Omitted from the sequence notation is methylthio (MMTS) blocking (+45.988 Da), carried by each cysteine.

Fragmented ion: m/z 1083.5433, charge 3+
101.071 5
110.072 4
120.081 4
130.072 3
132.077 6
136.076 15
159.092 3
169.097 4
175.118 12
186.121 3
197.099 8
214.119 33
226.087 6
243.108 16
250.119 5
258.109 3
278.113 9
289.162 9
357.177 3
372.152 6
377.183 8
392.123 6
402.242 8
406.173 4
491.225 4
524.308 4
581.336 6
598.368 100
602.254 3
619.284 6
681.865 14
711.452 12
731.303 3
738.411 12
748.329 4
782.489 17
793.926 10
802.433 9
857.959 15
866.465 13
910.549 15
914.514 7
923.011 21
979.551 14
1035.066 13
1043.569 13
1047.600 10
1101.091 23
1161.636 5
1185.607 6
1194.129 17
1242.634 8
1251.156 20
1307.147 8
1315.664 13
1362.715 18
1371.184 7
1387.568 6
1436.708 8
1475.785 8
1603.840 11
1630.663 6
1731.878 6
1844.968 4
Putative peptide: VNYNQENWDQLLQQLSNNHQAIPVINR (prob. 0.99)
Modifications: none | Theoretical neutral mass: 3247.6123 Da | Precursor error: -1.3 ppm | Bonds covered: 23 of 26
Labelled peaks: 101.071 -> Q immonium | 110.072 -> H immonium | 136.076 -> Y immonium | 159.092 -> W immonium | 175.118 -> y1 | 186.121 -> a2 | 214.119 -> b2 | 243.108 -> int NQ | 250.119 -> int NY-CO | 258.109 -> int QE | 278.113 -> int NY | 289.162 -> y2 | 357.177 -> int DQL | 372.152 -> int NQE | 377.183 -> b3 | 402.242 -> y3 | 406.173 -> int YNQ | 491.225 -> b4 | 524.308 -> y9(2+) | 581.336 -> y10(2+) | 598.368 -> y5 | 602.254 -> b5-NH3 | 619.284 -> b5 | 681.865 -> y12(2+) | 711.452 -> y6 | 731.303 -> b6-NH3 | 738.411 -> y13(2+) | 748.329 -> b6 | 782.489 -> y7 | 793.926 -> y14-NH3(2+) | 802.433 -> y14(2+) | 857.959 -> y15-NH3(2+) | 866.465 -> y15(2+) | 910.549 -> y8 | 923.011 -> y16(2+) | 979.551 -> y17(2+) | 1035.066 -> y18-NH3(2+) | 1043.569 -> y18(2+) | 1047.600 -> y9 | 1101.091 -> y19(2+) | 1161.636 -> y10 | 1185.607 -> y20-NH3(2+) | 1194.129 -> y20(2+) | 1242.634 -> y21-NH3(2+) | 1251.156 -> y21(2+) | 1307.147 -> y22-NH3(2+) | 1315.664 -> y22(2+) | 1362.715 -> y12 | 1371.184 -> y23-NH3(2+) | 1436.708 -> y24(2+) | 1475.785 -> y13

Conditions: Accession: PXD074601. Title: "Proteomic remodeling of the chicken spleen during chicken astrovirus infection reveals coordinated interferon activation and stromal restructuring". The sample originates from Gallus gallus. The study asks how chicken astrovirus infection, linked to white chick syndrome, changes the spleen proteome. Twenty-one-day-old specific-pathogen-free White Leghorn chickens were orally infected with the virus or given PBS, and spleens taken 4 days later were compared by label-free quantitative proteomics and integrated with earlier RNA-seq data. The sample: strain: specific-pathogen-free White Leghorn; material: spleen; time: 4 days post-infection. Proteolysis was carried out with trypsin. The instrument was Q Exactive.